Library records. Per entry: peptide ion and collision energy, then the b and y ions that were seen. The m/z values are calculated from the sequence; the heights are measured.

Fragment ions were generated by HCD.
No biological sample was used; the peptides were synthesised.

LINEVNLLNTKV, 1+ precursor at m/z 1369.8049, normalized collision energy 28
461.272=38 [y4]; 470.261=27 [b4]; 569.329=32 [b5]
574.356=57 [y5]; 683.372=45 [b6]; 687.440=23 [y6]
796.456=100 [b7]; 801.483=63 [y7]; 909.540=46 [b8]
1124.631=30 [b10]; 1143.637=17 [y10]

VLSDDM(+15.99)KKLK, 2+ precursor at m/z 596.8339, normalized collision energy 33
147.113=25 [y1]; 213.160=36 [b2]; 260.197=10 [y2]
300.192=3 [b3]; 388.292=8 [y3]; 389.728=4 [y6²⁺]
447.242=9 [y7²⁺]; 490.758=43 [y8²⁺]; 516.387=7 [y4]
547.300=41 [y9²⁺]; 663.422=9 [y5]; 778.449=11 [y6]
893.476=17 [y7]; 980.508=100 [y8]; 1046.555=5 [b9]
1093.592=7 [y9]

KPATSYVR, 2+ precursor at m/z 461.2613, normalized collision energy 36
175.119=21 [y1]; 226.155=4 [b2]; 274.187=3 [y2]
297.192=1 [b3]; 397.214=9 [y7²⁺]; 437.251=4 [y3]
524.283=11 [y4]; 625.330=37 [y5]; 696.367=55 [y6]
793.420=100 [y7]

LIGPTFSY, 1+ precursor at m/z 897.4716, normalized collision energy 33
182.081=18 [y1]; 227.175=13 [b2]; 269.113=47 [y2]
284.197=16 [b3]; 416.182=50 [y3]; 614.282=84 [y5]
629.366=17 [b6]; 671.304=100 [y6]

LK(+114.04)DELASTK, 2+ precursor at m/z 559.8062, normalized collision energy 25
147.113=11 [y1]; 248.160=9 [y2]; 335.193=14 [y3]
356.229=21 [b2]; 406.230=12 [y4]; 471.256=7 [b3]
503.264=43 [y8²⁺]; 519.314=7 [y5]; 600.299=5 [b4]
648.356=12 [y6]; 713.383=7 [b5]; 763.383=100 [y7]
784.420=10 [b6]; 871.452=6 [b7]; 972.500=4 [b8]
1005.521=17 [y8]

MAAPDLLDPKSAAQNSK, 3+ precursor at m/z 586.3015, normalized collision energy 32
147.113=18 [y1]; 203.085=80 [b2]; 234.145=7 [y2]
274.122=35 [b3]; 348.188=9 [y3]; 417.227=5 [y8²⁺]
465.754=82 [y9²⁺]; 476.246=5 [y4]; 523.267=5 [y10²⁺]
547.283=9 [y5]; 579.809=6 [y11²⁺]; 599.286=2 [b6]
618.321=9 [y6]; 636.351=22 [y12²⁺]; 693.865=19 [y13²⁺]
705.353=41 [y7]; 742.391=100 [y14²⁺]; 777.910=48 [y15²⁺]
813.428=27 [y16²⁺]; 833.448=7 [y8]; 930.500=84 [y9]
1045.527=21 [y10]; 1158.611=7 [y11]; 1271.695=2 [y12]
1386.722=2 [y13]

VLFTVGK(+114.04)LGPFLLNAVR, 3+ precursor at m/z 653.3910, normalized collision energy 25
175.119=14 [y1]; 213.160=49 [b2]; 360.228=14 [b3]
459.267=15 [y4]; 461.276=10 [b4]; 465.282=14 [y8²⁺]
493.793=10 [y9²⁺]; 572.352=20 [y5]; 671.404=8 [y11²⁺]
685.436=15 [y6]; 699.914=43 [y12²⁺]; 749.449=23 [y13²⁺]
799.972=43 [y14²⁺]; 873.507=100 [y15²⁺]; 929.557=18 [y8]
986.578=20 [y9]; 1029.609=8 [b9]; 1099.662=15 [y10]

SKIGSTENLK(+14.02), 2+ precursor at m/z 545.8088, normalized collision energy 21
161.128=1 [y1]; 216.134=70 [b2]; 329.218=27 [b3]
386.240=2 [b4]; 438.245=2 [y8²⁺]; 502.293=6 [y9²⁺]
517.298=2 [y4]; 618.346=2 [y5]; 705.378=7 [y6]
762.399=69 [y7]; 875.483=100 [y8]

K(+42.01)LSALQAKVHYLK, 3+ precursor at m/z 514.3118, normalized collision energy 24
147.113=4 [y1]; 260.197=1 [y2]; 284.197=11 [b2]
371.229=2 [b3]; 550.335=3 [y9²⁺]; 560.319=2 [y4]
585.853=6 [y10²⁺]; 629.369=100 [y11²⁺]; 641.369=3 [b11²⁺]
659.388=2 [y5]; 685.911=19 [y12²⁺]; 697.911=6 [b12²⁺]
858.520=3 [y7]

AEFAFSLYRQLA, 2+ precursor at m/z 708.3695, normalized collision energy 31
201.087=73 [b2]; 203.139=7 [y2]; 331.198=3 [y3]
348.155=76 [b3]; 419.193=35 [b4]; 487.299=24 [y4]
499.277=2 [y8²⁺]; 543.274=3 [b9²⁺]; 566.261=5 [b5]
607.304=3 [b10²⁺]; 650.362=50 [y5]; 653.293=3 [b6]
763.446=32 [y6]; 850.478=100 [y7]; 997.547=87 [y8]
1068.584=39 [y9]; 1085.542=10 [b9]; 1213.600=15 [b10]
1215.652=22 [y10]